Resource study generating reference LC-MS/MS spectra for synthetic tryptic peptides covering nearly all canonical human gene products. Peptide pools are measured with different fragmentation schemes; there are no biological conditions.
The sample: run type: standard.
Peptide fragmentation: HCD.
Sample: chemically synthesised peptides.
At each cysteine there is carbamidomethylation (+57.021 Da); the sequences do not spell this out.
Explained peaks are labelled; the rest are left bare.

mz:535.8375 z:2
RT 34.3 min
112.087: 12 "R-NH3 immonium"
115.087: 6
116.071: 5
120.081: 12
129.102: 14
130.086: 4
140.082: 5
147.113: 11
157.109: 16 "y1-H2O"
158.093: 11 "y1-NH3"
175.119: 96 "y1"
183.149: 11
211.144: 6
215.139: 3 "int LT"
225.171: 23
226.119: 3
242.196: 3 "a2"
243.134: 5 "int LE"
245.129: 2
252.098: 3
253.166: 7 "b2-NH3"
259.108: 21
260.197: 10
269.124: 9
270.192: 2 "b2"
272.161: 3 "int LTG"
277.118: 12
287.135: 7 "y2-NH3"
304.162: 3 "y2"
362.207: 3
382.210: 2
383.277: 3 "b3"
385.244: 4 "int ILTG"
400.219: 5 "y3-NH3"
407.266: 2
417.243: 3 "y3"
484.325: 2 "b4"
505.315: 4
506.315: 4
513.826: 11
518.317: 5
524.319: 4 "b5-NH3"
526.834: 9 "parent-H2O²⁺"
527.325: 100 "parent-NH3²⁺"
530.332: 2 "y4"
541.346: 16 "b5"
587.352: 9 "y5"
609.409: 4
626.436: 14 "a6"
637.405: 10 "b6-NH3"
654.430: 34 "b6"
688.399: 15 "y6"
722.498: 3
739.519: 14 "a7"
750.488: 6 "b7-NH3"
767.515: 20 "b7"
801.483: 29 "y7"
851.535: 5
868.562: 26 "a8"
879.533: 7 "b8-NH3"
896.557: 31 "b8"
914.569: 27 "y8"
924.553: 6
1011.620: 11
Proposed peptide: RILTGLLER
Match confidence: firm, 99%
Mods: none | Formula: C47H87N15O13 | Monoisotopic mass: 1069.6608 Da | Matched intensity: 72% | Cleavages seen: 8 of 8